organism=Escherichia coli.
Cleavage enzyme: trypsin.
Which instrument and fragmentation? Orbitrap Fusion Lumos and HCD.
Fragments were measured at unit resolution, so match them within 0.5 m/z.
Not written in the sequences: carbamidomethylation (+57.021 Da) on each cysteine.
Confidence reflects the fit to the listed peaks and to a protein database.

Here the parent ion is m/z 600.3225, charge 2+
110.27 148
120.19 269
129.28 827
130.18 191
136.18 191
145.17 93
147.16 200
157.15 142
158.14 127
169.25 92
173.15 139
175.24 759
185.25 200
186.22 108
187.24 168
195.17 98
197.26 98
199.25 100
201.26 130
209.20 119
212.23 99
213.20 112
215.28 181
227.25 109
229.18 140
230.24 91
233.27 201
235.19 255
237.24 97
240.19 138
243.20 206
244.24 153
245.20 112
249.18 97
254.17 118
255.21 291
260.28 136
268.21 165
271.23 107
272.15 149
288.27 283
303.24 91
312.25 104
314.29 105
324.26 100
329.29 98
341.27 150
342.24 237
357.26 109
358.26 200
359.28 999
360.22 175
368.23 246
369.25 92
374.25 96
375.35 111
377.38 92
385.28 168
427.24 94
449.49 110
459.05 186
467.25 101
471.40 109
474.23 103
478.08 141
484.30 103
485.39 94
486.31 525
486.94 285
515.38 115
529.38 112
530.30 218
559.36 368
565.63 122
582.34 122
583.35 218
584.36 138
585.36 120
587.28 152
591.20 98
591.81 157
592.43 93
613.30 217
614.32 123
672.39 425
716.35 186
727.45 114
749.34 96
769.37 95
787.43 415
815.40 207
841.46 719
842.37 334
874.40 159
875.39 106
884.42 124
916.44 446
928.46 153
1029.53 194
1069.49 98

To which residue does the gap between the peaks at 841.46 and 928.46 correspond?
The two peaks differ by 87.00; this matches serine (S), residue mass 87.03.

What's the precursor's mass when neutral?
From (m/z − 1.00728) × 2 we get 1198.630 Da.

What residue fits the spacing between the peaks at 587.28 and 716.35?
The spacing comes out at 129.07. That corresponds to glutamate (E), residue mass 129.04.

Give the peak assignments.
y1+ +R: 175.24
y2+ +P: 272.15
y3+ +S: 359.28
y4+ +D: 474.23
y5+ +I: 587.28
y6+ +E: 716.35
y7+ +V: 815.40
y8++ +R: 486.31
b2+ +ID: 229.18
b3+ +R: 385.28
b4+ +V: 484.30
b5+ +E: 613.30
b7+ +ID: 841.46
b8+ +S: 928.46
y1-H2O+: 157.15
y2-H2O+: 254.17
y3-NH3+: 342.24
y9-NH3+: 1069.49
b3-NH3+: 368.23
b4-NH3+: 467.25
a3+: 357.26
y3+ iso1: 360.22
b7+ iso1: 842.37

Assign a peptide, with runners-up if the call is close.
IDRVEIDSPR
Confidence in the match: secure, 99%